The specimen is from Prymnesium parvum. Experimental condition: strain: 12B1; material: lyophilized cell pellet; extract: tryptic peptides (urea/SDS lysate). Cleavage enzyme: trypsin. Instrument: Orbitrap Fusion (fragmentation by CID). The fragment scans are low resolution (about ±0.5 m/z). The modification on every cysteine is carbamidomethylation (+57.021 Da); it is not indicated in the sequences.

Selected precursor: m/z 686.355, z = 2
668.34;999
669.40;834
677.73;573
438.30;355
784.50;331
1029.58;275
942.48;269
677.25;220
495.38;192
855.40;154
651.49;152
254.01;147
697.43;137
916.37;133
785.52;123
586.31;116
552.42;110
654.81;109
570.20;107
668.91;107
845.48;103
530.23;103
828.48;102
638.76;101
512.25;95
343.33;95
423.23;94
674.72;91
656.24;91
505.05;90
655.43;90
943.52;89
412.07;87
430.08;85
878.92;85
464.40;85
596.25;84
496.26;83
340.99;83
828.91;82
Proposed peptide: LSAASSASTTGPPPK (0.99)
Mods: none
Chemical formula: C58H98N16O22
Explained intensity: 40%
Cleavages seen: 9 of 14
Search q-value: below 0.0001
Source protein: ER membrane protein complex subunit 1 (AB1Y20_022918, A0AB34JDH1)
Residues: 494-508
Taxon: Prymnesium parvum
Observed mass: 1370.695 Da
Order not fixed by the main ion series: L1-S2, P12-K15
Explained peaks: precursor-18(2+) (677.73); y4 (438.30); y8 (784.50); y11 (1029.58); y10 (942.48); y5 (495.38); y9 (855.40); y7 (697.43); y8 M+1 (785.52); y13(2+) (586.31); b4 (343.33); y10 M+1 (943.52); y6 (596.25); y5 M+1 (496.26)